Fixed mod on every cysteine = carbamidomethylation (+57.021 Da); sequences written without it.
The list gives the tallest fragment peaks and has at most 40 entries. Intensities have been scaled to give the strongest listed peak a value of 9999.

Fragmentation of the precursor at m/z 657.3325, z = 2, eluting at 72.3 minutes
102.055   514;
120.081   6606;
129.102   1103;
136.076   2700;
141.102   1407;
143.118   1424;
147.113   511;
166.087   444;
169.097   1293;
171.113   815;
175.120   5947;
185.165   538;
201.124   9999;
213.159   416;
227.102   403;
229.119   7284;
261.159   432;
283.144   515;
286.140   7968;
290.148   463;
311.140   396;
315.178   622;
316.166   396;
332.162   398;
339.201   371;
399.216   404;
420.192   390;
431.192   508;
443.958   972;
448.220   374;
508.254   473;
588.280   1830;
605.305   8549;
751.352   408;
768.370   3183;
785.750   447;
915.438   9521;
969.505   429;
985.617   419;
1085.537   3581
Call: DLGLFYPAFDR (0.99)
Modifications: none | Calculated monoisotopic mass: 1312.6452 Da | Intensity explained: 90% | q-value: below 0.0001 | Precursor neutral mass: 1312.650 Da | Stretches of unproven order: D1-L2, A8-F9
Ions assigned: 120.081 -> Imm-F; 136.076 -> Imm-Y; 141.102 -> internal PA-CO; 143.118 -> internal LG-CO; 169.097 -> internal PA; 171.113 -> internal LG; 175.120 -> y1; 201.124 -> a2; 229.119 -> b2; 261.159 -> internal LF; 283.144 -> internal FY-CO; 286.140 -> b3; 290.148 -> y2; 311.140 -> internal FY; 316.166 -> internal PAF; 332.162 -> internal YPA; 420.192 -> y3-NH3; 431.192 -> internal PAFD; 508.254 -> y4; 588.280 -> y5-NH3; 605.305 -> y5; 768.370 -> y6; 915.438 -> y7; 1085.537 -> y9

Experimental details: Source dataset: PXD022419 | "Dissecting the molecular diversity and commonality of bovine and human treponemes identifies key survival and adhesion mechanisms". Experimental condition: material: cell pellet. The digesting enzyme was trypsin. The peptides were measured on Q Exactive.